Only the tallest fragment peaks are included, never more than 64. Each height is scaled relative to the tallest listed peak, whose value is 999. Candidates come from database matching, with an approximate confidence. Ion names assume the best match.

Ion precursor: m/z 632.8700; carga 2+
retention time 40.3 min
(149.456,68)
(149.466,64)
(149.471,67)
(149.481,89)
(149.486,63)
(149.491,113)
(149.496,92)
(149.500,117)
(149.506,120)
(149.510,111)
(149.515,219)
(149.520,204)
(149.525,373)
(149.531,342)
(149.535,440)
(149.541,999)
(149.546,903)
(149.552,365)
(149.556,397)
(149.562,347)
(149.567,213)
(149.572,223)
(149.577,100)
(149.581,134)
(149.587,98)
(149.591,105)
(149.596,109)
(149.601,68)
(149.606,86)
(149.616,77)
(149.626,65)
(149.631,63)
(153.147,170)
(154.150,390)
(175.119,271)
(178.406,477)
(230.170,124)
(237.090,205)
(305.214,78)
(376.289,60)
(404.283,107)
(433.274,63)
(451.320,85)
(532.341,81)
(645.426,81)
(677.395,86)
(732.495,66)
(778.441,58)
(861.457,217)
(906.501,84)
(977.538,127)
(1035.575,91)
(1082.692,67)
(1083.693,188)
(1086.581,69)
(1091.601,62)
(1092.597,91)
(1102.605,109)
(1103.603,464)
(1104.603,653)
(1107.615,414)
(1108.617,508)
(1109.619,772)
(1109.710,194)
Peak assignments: 175.12 = y(1) +R | 861.46 = y(7) | 404.28 = b(1) +[TMTpro]-V | 677.40 = b(3) +SW | 778.44 = b(4) +T | 906.50 = b(5) +Q | 977.54 = b(6) +A | 376.29 = a(1) | 305.21 = cleaved tag
Potential peptides:
* [TMTpro]-VSWTQALR | 0.90
PTMs: a TMTpro tag on the N-terminus
Calculated mass: 1263.7260 Da
Mass error: -0.4 ppm
Intensity explained: 8%
Organism: Homo sapiens
Stretches of unproven order: S2-W3

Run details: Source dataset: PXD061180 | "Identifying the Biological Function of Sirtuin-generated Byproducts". Species sampled: Homo sapiens. Peptides were produced with trypsin as the protease. Acquisition: HCD on Orbitrap Fusion Lumos.